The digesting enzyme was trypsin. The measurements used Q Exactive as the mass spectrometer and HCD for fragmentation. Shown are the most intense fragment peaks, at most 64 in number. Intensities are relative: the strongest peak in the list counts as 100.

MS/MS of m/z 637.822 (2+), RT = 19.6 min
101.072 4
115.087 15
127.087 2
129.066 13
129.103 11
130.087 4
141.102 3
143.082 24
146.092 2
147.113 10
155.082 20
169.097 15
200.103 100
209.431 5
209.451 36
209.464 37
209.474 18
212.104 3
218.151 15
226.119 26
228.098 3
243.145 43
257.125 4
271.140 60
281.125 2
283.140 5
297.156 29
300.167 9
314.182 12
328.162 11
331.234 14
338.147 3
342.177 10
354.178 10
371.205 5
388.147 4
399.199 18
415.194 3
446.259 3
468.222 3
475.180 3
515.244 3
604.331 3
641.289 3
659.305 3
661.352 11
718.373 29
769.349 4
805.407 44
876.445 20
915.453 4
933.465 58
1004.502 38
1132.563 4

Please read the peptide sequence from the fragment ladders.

Precursor m/z 637.822, charge 2+, neutral mass 1273.629 Da.

y-ion ladder, read starting at the C-terminus, from H2O plus a proton (19.018):
y1 147.113: +128.095 = K
y2 218.151: +71.038 = A
y3 331.234: +113.083 = L/I
y4 446.259: +115.025 = D
y6 604.331: +158.072 = a gap consistent with A + S, or G + T
y7 661.352: +57.021 = G
y8 718.373: +57.021 = G
y9 805.407: +87.034 = S
y10 876.445: +71.038 = A
y11 933.465: +57.020 = G
y12 1004.502: +71.037 = A
y ion 1132.563: +128.061 = a gap consistent with Q, or A + G
From the last y ion up to MH+: 142.07 = a mass that would fit A + A

b ions, from the N-terminus, starting at a proton (1.007):
b2 143.082: +142.075 = a mass that would fit A + A
b3 200.103: +57.021 = G
b4 271.140: +71.037 = A
b5 342.177: +71.037 = A
b6 399.199: +57.022 = G

What the steps support is <gap 142.075>GAAGASGG<gap 158.072>DLAK; they leave the rest open. Read L as L or I.

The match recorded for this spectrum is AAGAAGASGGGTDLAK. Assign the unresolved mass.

The gap of 142.075 is AA, calculated 142.074.
The gap of 158.072 is GT, calculated 158.069.
Calculated mass 1273.626 Da; observed 1273.629 Da.

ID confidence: firm, 99%
Identified fragments: 200.103: b3; 271.140: b4; 933.465: y11; 805.407: y9; 243.145: a4; 1004.502: y12; 718.373: y8; 143.082: b2; 876.445: y10; 399.199: b6; 115.087: a2; 218.151: y2; 331.234: y3; 129.066: int AG; 314.182: a5; 661.352: y7; 129.103: y1-H2O; 342.177: b5; 147.113: y1; 371.205: a6; 1132.563: y14; 257.125: int GAAG; 915.453: y11-H2O; 101.072: int AG-CO; 130.087: y1-NH3; 446.259: y4; 604.331: y6